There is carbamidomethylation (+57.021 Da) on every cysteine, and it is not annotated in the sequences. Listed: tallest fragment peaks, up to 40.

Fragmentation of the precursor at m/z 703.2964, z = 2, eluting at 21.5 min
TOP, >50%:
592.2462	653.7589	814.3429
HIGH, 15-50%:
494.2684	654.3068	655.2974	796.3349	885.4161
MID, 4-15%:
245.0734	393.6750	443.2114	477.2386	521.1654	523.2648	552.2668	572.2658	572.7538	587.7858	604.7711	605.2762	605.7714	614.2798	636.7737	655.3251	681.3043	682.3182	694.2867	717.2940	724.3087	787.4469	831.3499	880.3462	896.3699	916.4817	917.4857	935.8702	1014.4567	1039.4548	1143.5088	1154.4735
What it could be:
* AKS(ph)PQPPVEEED, 0.99
Modified residues: phosphorylation on S3
Elemental formula: C56H89N14O26P
Bond coverage: 8 of 11
From protein: Heterogeneous nuclear ribonucleoprotein U (HNRNPU, Q00839)
Species: Homo sapiens
Residues whose order the peaks leave open: A1-S3, P4-Q5
Annotated peaks: {"521.1654": "y4+", "717.2940": "y6+", "814.3429": "y7+", "1039.4548": "y9+", "592.2462": "b5+", "393.6750": "b7++", "885.4161": "b8+", "443.2114": "b8++", "1014.4567": "b9+", "1143.5088": "b10+", "636.7737": "b11++", "245.0734": "y2-H2O+", "796.3349": "y7-H2O+", "494.2684": "b5-H3PO4+", "787.4469": "b8-H3PO4+", "916.4817": "b9-H3PO4+", "523.2648": "b10-H3PO4++", "587.7858": "b11-H3PO4++", "654.3068": "precursor-H3PO4++", "694.2867": "precursor-H2O++", "552.2668": "internal-PPVEE", "681.3043": "internal-PPVEEE", "917.4857": "b9-H3PO4+ isotope"}

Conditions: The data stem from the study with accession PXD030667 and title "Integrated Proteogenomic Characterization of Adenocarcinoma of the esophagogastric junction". This sample is of Homo sapiens origin. The proteins had been digested by trypsin. Measured on autoflex.